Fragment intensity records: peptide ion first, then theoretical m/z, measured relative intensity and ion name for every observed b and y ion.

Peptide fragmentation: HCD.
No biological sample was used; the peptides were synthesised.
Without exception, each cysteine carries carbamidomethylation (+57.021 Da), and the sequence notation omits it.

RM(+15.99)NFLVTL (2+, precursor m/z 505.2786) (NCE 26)
> mz 132.102 intens 23.0 [y1]
> mz 233.150 intens 76.0 [y2]
> mz 283.131 intens 11.0 [b4++]
> mz 332.218 intens 3.0 [y3]
> mz 339.673 intens 11.0 [b5++]
> mz 389.207 intens 6.0 [b6++]
> mz 439.731 intens 11.0 [b7++]
> mz 565.255 intens 15.0 [b4]
> mz 678.339 intens 44.0 [b5]
> mz 777.408 intens 100.0 [b6]
> mz 878.455 intens 16.0 [b7]

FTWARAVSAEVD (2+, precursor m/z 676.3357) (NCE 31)
> mz 134.045 intens 8.0 [y1]
> mz 233.113 intens 32.0 [y2]
> mz 249.123 intens 12.0 [b2]
> mz 362.156 intens 2.0 [y3]
> mz 416.727 intens 1.0 [b7++]
> mz 460.243 intens 2.0 [b8++]
> mz 495.761 intens 4.0 [b9++]
> mz 560.283 intens 4.0 [b10++]
> mz 662.341 intens 4.0 [b5]
> mz 733.378 intens 5.0 [b6]
> mz 832.446 intens 21.0 [b7]
> mz 846.432 intens 3.0 [y8]
> mz 917.469 intens 4.0 [y9]
> mz 919.478 intens 10.0 [b8]
> mz 990.516 intens 25.0 [b9]
> mz 1103.548 intens 11.0 [y10]
> mz 1119.558 intens 100.0 [b10]
> mz 1204.596 intens 1.0 [y11]
> mz 1218.627 intens 1.0 [b11]

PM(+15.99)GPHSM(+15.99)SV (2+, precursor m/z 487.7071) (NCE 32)
> mz 118.086 intens 19.0 [y1]
> mz 205.118 intens 61.0 [y2]
> mz 245.095 intens 69.0 [b2]
> mz 268.618 intens 46.0 [b5++]
> mz 302.117 intens 19.0 [b3]
> mz 312.134 intens 100.0 [b6++]
> mz 352.154 intens 17.0 [y3]
> mz 365.663 intens 5.0 [y7++]
> mz 385.652 intens 77.0 [b7++]
> mz 399.170 intens 4.0 [b4]
> mz 429.168 intens 49.0 [b8++]
> mz 439.186 intens 30.0 [y4]
> mz 536.229 intens 82.0 [b5]
> mz 576.245 intens 21.0 [y5]
> mz 623.261 intens 20.0 [b6]
> mz 673.297 intens 15.0 [y6]
> mz 730.319 intens 73.0 [y7]
> mz 770.296 intens 11.0 [b7]
> mz 857.328 intens 5.0 [b8]
> mz 877.354 intens 39.0 [y8]

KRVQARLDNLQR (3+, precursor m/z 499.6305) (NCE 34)
> mz 175.119 intens 54.0 [y1]
> mz 285.203 intens 6.0 [b2]
> mz 303.178 intens 6.0 [y2]
> mz 370.238 intens 17.0 [b6++]
> mz 379.711 intens 1.0 [y6++]
> mz 416.262 intens 6.0 [y3]
> mz 426.780 intens 2.0 [b7++]
> mz 457.762 intens 2.0 [y7++]
> mz 484.293 intens 100.0 [b8++]
> mz 493.281 intens 6.0 [y8++]
> mz 512.330 intens 2.0 [b4]
> mz 530.305 intens 53.0 [y4]
> mz 541.315 intens 39.0 [b9++]
> mz 557.310 intens 8.0 [y9++]
> mz 583.367 intens 3.0 [b5]
> mz 597.857 intens 22.0 [b10++]
> mz 606.844 intens 40.0 [y10++]
> mz 645.331 intens 12.0 [y5]
> mz 661.886 intens 39.0 [b11++]
> mz 758.416 intens 10.0 [y6]

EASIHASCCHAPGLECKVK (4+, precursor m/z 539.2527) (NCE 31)
> mz 147.113 intens 32.6 [y1]
> mz 201.087 intens 6.5 [b2]
> mz 246.181 intens 19.6 [y2]
> mz 267.657 intens 39.1 [y4++]
> mz 288.119 intens 2.2 [b3]
> mz 332.178 intens 8.7 [y5++]
> mz 374.276 intens 19.6 [y3]
> mz 380.206 intens 6.5 [y10+++]
> mz 388.720 intens 6.5 [y6++]
> mz 417.231 intens 4.3 [y7++]
> mz 465.758 intens 78.3 [y8++]
> mz 486.893 intens 4.3 [y12+++]
> mz 501.276 intens 19.6 [y9++]
> mz 515.904 intens 13.0 [y13+++]
> mz 534.307 intens 100.0 [y4]
> mz 569.805 intens 10.9 [y10++]
> mz 577.229 intens 8.7 [b10++]
> mz 585.269 intens 56.5 [y15+++]
> mz 612.748 intens 6.5 [b11++]
> mz 649.821 intens 6.5 [y11++]
> mz 651.975 intens 13.0 [y17+++]
> mz 663.349 intens 71.7 [y5]
> mz 669.966 intens 6.5 [b18+++]
> mz 675.654 intens 10.9 [y18+++]
> mz 689.785 intens 8.7 [b13++]
> mz 729.836 intens 8.7 [y12++]
> mz 773.352 intens 15.2 [y13++]
> mz 776.433 intens 6.5 [y6]
> mz 808.871 intens 17.4 [y14++]
> mz 833.455 intens 19.6 [y7]
> mz 877.400 intens 6.5 [y15++]
> mz 930.508 intens 69.6 [y8]
> mz 1001.545 intens 4.3 [y9]

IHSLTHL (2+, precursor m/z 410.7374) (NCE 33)
> mz 132.102 intens 8.0 [y1]
> mz 251.150 intens 71.0 [b2]
> mz 269.161 intens 65.0 [y2]
> mz 338.182 intens 11.0 [b3]
> mz 345.190 intens 40.0 [b6++]
> mz 354.195 intens 100.0 [y6++]
> mz 370.208 intens 28.0 [y3]
> mz 451.266 intens 2.0 [b4]
> mz 483.293 intens 8.0 [y4]
> mz 552.314 intens 13.0 [b5]
> mz 570.325 intens 53.0 [y5]
> mz 689.373 intens 4.0 [b6]
> mz 707.383 intens 9.0 [y6]

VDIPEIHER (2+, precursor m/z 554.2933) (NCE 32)
> mz 175.119 intens 5.0 [y1]
> mz 215.103 intens 20.0 [b2]
> mz 304.162 intens 3.0 [y2]
> mz 328.187 intens 3.0 [b3]
> mz 390.704 intens 81.0 [y6++]
> mz 441.220 intens 9.0 [y3]
> mz 447.246 intens 9.0 [y7++]
> mz 554.305 intens 21.0 [y4]
> mz 683.347 intens 12.0 [y5]
> mz 780.400 intens 100.0 [y6]
> mz 893.484 intens 5.0 [y7]
> mz 1008.511 intens 5.0 [y8]

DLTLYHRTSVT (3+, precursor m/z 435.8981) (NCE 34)
> mz 110.071 intens 22.7 [Imm-H]
> mz 120.066 intens 100.0 [y1]
> mz 219.134 intens 4.5 [y2]
> mz 229.118 intens 31.8 [b2]
> mz 330.166 intens 9.1 [b3]
> mz 350.690 intens 36.4 [y6++]
> mz 432.222 intens 54.5 [y7++]
> mz 488.764 intens 22.7 [y8++]
> mz 539.288 intens 54.5 [y9++]
> mz 544.280 intens 4.5 [b9++]
> mz 563.315 intens 27.3 [y5]
> mz 700.374 intens 54.5 [y6]
> mz 863.437 intens 68.2 [y7]

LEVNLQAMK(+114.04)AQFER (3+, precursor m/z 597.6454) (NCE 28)
> mz 175.119 intens 16.0 [y1]
> mz 243.134 intens 100.0 [b2]
> mz 304.162 intens 9.0 [y2]
> mz 342.202 intens 12.0 [b3]
> mz 446.735 intens 14.0 [y6++]
> mz 451.230 intens 23.0 [y3]
> mz 456.245 intens 8.0 [b4]
> mz 512.256 intens 12.0 [y7++]
> mz 547.774 intens 9.0 [y8++]
> mz 579.289 intens 28.0 [y4]
> mz 650.326 intens 57.0 [y5]
> mz 668.346 intens 25.0 [y10++]
> mz 725.367 intens 18.0 [y11++]
> mz 774.901 intens 54.0 [y12++]
> mz 839.422 intens 22.0 [y13++]
> mz 892.464 intens 22.0 [y6]
> mz 899.466 intens 10.0 [b8]
> mz 1023.504 intens 19.0 [y7]
> mz 1094.541 intens 41.0 [y8]
> mz 1222.600 intens 14.0 [y9]

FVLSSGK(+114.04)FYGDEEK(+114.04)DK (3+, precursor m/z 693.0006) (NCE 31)
> mz 147.113 intens 10.0 [y1]
> mz 247.144 intens 100.0 [b2]
> mz 262.140 intens 14.0 [y2]
> mz 360.228 intens 7.0 [b3]
> mz 439.199 intens 3.0 [y6++]
> mz 504.278 intens 23.0 [y3]
> mz 549.241 intens 4.0 [y8++]
> mz 633.320 intens 17.0 [y4]
> mz 743.844 intens 15.0 [y10++]
> mz 762.363 intens 21.0 [y5]
> mz 772.355 intens 24.0 [y11++]
> mz 787.362 intens 5.0 [b13++]
> mz 815.871 intens 34.0 [y12++]
> mz 833.452 intens 3.0 [b7]
> mz 859.387 intens 63.0 [y13++]
> mz 877.390 intens 19.0 [y6]
> mz 915.929 intens 76.0 [y14++]
> mz 934.411 intens 86.0 [y7]
> mz 965.463 intens 6.0 [y15++]
> mz 965.945 intens 8.0 [b15++]
> mz 980.520 intens 2.0 [b8]
> mz 1097.475 intens 62.0 [y8]
> mz 1244.543 intens 53.0 [y9]

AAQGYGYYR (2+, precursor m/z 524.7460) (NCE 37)
> mz 136.074 intens 84.0 [Imm-Y]
> mz 143.081 intens 42.0 [b2]
> mz 175.119 intens 41.0 [y1]
> mz 271.140 intens 6.0 [b3]
> mz 328.162 intens 5.0 [b4]
> mz 338.182 intens 35.0 [y2]
> mz 361.169 intens 3.0 [y5++]
> mz 501.246 intens 18.0 [y3]
> mz 558.267 intens 81.0 [y4]
> mz 721.330 intens 32.0 [y5]
> mz 778.352 intens 100.0 [y6]
> mz 906.410 intens 19.0 [y7]
> mz 977.448 intens 3.0 [y8]

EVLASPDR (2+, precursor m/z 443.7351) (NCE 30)
> mz 175.119 intens 27.0 [y1]
> mz 229.118 intens 30.0 [b2]
> mz 237.619 intens 3.0 [y4++]
> mz 290.146 intens 2.0 [y2]
> mz 342.202 intens 4.0 [b3]
> mz 387.199 intens 35.0 [y3]
> mz 474.231 intens 82.0 [y4]
> mz 545.268 intens 100.0 [y5]
> mz 658.352 intens 88.0 [y6]

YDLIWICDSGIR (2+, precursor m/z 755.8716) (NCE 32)
> mz 175.119 intens 6.0 [y1]
> mz 279.098 intens 42.0 [b2]
> mz 345.224 intens 2.0 [y3]
> mz 392.182 intens 48.0 [b3]
> mz 432.257 intens 19.0 [y4]
> mz 503.742 intens 2.0 [y8++]
> mz 505.266 intens 4.0 [b4]
> mz 547.283 intens 5.0 [y5]
> mz 691.345 intens 5.0 [b5]
> mz 707.314 intens 33.0 [y6]
> mz 820.398 intens 42.0 [y7]
> mz 1006.477 intens 100.0 [y8]
> mz 1119.562 intens 18.0 [y9]
> mz 1232.646 intens 4.0 [y10]
> mz 1347.673 intens 2.0 [y11]